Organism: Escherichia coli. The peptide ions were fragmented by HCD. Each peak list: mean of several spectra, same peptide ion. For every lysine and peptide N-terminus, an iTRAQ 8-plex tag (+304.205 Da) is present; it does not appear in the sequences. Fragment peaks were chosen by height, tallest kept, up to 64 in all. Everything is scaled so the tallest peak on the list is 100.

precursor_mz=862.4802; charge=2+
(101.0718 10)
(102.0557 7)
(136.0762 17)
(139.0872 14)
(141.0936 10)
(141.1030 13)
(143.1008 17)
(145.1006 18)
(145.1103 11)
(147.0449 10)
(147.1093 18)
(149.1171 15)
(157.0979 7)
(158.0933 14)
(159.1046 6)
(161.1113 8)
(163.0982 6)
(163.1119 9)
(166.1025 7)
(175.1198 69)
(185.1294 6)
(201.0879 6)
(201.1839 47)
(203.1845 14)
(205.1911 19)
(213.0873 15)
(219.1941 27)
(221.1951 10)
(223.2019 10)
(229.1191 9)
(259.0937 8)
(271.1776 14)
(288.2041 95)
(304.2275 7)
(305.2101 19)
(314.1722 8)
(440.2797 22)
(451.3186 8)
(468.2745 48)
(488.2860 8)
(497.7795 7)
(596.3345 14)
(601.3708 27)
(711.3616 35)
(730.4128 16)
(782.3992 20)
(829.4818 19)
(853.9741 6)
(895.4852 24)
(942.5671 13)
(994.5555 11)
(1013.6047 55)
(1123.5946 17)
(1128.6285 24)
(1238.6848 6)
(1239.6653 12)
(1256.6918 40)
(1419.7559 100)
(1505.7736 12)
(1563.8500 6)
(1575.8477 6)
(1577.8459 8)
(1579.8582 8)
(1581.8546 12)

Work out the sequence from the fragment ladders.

The 2+ precursor ion, m/z 862.4802, has neutral mass 1722.946 Da.

The y series goes from the C-terminus, and its starting value is water plus a proton (19.018):
y1 175.1198: +156.1020 = R
y2 288.2041: +113.0843 = L/I
y4 488.2860: +200.0819 = a gap that fits A + E, or C + P (order open)
y5 601.3708: +113.0848 = L/I
y6 730.4128: +129.0420 = E
y7 829.4818: +99.0690 = V
y8 942.5671: +113.0853 = L/I
y9 1013.6047: +71.0376 = A
y10 1128.6285: +115.0238 = D
y11 1256.6918: +128.0633 = Q
Final y -> MH+: 467.26 = Y with the terminal +304.21

b ions: N-terminus first, starting mass one proton (1.007):
b1 468.2745: +467.2672 = Y with the terminal +304.21
b2 596.3345: +128.0600 = Q
b3 711.3616: +115.0271 = D
b4 782.3992: +71.0376 = A
b5 895.4852: +113.0860 = L/I
b6 994.5555: +99.0703 = V
b7 1123.5946: +129.0391 = E

These steps get as far as YQDALVEL{200.0819}LR, leaving the gaps open. Leu and Ile weigh the same, so both are written L.

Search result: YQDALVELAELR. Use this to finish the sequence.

200.0819 Da is AE, whose residues add up to 200.080.
Calculated mass 1722.946 Da; observed 1722.946 Da.

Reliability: secure, 99%
Fragment matches:
y1 175.1198
y2 288.2041
y4 488.2860
y5 601.3708
y6 730.4128
y7 829.4818
y8 942.5671
y9 1013.6047
y10 1128.6285
y11 1256.6918
b1 468.2745
b2 596.3345
b3 711.3616
b4 782.3992
b5 895.4852
b6 994.5555
b7 1123.5946
y1-NH3 158.0933
y2-NH3 271.1776
y11-H2O 1238.6848
y11-NH3 1239.6653
a1 440.2797
precursor-NH3++ 853.9741
int. AL 185.1294
int. AE 201.0879
int. VE 229.1191
int. ELA 314.1722
Q immonium 101.0718
E immonium 102.0557
Y immonium 136.0762
tag ion 305.2101